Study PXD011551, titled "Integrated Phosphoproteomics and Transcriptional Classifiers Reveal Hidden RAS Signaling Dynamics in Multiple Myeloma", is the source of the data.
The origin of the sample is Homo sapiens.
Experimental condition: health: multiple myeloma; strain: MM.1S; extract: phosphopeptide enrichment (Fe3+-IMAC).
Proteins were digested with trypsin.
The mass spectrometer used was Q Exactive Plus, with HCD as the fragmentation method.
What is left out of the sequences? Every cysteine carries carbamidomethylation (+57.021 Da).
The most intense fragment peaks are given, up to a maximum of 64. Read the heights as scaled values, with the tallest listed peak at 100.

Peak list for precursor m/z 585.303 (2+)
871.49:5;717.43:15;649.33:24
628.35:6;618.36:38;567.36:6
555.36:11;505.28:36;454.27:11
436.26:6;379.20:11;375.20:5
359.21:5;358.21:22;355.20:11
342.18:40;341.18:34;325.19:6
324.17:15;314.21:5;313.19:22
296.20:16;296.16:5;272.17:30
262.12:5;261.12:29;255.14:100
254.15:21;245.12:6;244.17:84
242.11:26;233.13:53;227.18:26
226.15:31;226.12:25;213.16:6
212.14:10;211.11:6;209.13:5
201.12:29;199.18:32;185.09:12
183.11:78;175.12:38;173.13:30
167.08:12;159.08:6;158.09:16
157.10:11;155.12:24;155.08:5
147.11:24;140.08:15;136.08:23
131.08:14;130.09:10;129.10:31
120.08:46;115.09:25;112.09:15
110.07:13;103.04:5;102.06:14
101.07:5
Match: LSAT(ph)VIFNPK, 65% / LS(ph)ATVIFNPK, 35%
These differ only in where the modification sits.
Taxon: Homo sapiens
Peaks accounted for (top candidate): [(120.08, "immonium F"), (129.10, "y1-H2O"), (130.09, "y1-NH3"), (147.11, "y1"), (173.13, "a2"), (183.11, "b2-H2O"), (201.12, "b2"), (226.15, "y2-H2O"), (244.17, "y2"), (254.15, "b3-H2O"), (341.18, "y3-NH3"), (355.20, "b4-H3PO4"), (358.21, "y3"), (375.20, "internal IFN"), (436.26, "y8-H3PO4 2+"), (454.27, "b5-H3PO4"), (505.28, "y4"), (618.36, "y5"), (717.43, "y6")]